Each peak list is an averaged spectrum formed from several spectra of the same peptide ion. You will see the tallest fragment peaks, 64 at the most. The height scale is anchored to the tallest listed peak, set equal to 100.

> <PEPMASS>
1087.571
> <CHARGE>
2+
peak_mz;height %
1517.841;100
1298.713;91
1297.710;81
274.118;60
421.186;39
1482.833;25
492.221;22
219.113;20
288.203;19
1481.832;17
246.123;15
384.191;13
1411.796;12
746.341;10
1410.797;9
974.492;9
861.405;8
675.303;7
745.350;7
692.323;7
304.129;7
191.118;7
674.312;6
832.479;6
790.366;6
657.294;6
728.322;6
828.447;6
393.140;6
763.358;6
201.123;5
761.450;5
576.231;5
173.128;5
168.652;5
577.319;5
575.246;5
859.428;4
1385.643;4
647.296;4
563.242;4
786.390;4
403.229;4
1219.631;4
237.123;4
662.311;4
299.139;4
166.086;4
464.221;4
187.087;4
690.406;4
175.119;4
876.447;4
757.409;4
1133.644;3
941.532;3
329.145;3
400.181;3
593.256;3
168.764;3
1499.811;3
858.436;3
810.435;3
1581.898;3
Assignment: TVYDN(deam)VAIPLIIAGASGDDIR [0.99]
PTMs: deamidation on N5; Calculated mass: 2173.1267 Da; Share of listed intensity explained: 42%; Cleavages seen: 11 of 20; Organism: Escherichia coli; Residues the ladder does not order: T1-V2, Y3-V6, G14-A15, S16-D18
Annotated peaks: 175.119 y1, 288.203 y2, 403.229 y3, 662.311 y6, 790.366 y8, 861.405 y9, 1297.710 y13, 1410.797 y14, 1481.832 y15, 201.123 b2, 974.492 b9, 576.231 b5-H2O, 675.303 b6-H2O, 746.341 b7-H2O, 173.128 a2, 1298.713 y13 isotope, 1411.796 y14 isotope, 1482.833 y15 isotope

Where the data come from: Sample organism: Escherichia coli. Fragmentation was done with HCD.